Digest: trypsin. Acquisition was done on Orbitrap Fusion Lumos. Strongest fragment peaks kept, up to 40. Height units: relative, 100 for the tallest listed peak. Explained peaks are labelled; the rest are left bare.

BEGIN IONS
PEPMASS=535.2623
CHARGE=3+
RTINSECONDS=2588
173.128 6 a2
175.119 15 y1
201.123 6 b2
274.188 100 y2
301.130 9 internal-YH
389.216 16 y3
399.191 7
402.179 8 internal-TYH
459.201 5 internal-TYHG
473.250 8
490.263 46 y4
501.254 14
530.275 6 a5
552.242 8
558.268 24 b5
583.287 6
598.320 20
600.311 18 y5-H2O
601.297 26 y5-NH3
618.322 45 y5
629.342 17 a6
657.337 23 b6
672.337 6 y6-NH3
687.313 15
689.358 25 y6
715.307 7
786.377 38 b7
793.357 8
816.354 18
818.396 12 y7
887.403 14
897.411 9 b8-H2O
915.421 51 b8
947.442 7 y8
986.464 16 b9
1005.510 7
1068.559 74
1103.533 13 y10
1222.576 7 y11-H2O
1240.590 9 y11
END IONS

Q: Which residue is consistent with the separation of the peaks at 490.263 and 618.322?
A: The gap comes to 128.059. The residue that fits is glutamine (Q), residue mass 128.059.

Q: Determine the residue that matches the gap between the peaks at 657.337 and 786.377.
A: Observed difference: 129.040. Matching residue: glutamate (E). Residue mass: 129.043.

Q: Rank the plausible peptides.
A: VTYHGVEEAQTDVR (99%)

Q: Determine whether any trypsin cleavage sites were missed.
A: No missed cleavages.